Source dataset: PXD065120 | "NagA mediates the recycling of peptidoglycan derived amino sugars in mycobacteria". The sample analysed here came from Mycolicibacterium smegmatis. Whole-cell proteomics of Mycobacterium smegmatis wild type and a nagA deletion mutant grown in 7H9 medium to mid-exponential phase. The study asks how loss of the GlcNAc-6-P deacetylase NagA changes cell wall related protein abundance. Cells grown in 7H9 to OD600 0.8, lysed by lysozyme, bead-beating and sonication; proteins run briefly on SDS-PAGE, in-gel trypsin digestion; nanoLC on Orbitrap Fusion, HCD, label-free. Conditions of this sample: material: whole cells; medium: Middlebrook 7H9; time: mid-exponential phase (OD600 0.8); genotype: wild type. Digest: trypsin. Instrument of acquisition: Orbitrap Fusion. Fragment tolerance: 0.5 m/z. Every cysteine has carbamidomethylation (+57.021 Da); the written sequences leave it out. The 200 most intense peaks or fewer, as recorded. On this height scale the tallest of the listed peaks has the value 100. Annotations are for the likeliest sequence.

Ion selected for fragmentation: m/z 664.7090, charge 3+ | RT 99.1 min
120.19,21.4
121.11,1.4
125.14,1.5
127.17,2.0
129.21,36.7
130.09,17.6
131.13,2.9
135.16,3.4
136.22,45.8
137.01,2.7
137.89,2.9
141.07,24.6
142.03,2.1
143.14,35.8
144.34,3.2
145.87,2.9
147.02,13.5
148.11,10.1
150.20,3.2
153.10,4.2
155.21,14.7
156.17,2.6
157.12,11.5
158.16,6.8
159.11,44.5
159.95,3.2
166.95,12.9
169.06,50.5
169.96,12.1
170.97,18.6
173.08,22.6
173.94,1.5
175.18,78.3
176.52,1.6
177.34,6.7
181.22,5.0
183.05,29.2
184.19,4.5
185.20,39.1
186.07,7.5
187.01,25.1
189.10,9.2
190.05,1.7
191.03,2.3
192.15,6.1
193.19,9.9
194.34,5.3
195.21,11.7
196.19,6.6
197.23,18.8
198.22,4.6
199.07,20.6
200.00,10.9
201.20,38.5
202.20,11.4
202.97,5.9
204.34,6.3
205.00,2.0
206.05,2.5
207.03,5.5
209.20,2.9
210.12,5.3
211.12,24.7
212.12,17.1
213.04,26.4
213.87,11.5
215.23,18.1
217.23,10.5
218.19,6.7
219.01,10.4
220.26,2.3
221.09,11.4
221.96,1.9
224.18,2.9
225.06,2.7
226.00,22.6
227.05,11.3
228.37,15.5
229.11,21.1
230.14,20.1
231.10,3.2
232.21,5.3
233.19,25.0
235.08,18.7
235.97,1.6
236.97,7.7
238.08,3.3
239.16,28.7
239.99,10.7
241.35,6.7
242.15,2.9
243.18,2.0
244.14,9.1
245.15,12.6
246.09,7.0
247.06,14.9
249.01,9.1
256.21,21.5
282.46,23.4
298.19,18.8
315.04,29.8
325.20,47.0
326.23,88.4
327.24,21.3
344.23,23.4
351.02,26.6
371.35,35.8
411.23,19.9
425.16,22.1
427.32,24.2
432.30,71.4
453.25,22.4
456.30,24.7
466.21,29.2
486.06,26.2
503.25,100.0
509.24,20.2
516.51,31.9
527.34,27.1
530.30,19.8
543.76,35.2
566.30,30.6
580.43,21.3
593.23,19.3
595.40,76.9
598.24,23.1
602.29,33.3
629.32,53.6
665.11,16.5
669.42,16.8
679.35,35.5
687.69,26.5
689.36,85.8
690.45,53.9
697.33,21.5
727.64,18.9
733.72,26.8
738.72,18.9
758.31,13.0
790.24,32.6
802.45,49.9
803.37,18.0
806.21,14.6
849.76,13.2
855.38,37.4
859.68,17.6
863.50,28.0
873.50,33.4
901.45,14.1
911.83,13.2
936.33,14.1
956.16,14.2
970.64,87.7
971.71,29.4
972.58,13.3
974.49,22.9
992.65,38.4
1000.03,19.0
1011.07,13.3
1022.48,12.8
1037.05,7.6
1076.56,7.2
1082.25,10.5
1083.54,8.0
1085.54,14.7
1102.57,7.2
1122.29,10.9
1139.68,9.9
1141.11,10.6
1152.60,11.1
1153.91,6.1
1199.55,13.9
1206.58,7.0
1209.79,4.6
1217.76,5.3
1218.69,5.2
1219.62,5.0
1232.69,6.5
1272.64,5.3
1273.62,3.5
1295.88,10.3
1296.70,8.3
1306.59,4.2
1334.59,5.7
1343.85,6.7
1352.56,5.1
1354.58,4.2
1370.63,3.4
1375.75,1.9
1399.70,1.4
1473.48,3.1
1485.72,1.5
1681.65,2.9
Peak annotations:
* 175.18 = y(1)
* 432.30 = y(4)
* 503.25 = y(5)
* 602.29 = y(6)
* 689.36 = y(7)
* 802.45 = y(8)
* 873.50 = y(9)
* 970.64 = y(10)
* 486.06 = y(10)^2
* 1085.54 = y(11)
* 543.76 = y(11)^2
* 733.72 = y(15)^2
* 129.21 = b(2)
* 456.30 = b(5)
* 527.34 = b(6)
* 157.12 = y(1)-H2O
* 325.20 = b(4)-H2O
* 669.42 = a(8)
* 803.37 = y(8) 13C
* 971.71 = y(10) 13C
Potential peptides:
1. AGTLIAAVPLDPALSVAGAER (confidence 99%)
Mods: none
Chemical formula: C88H150N24O28
Precursor mass error: +0.0 ppm
Matched intensity: 25%
Bonds covered: 12 of 20
Observed mass: 1991.105 Da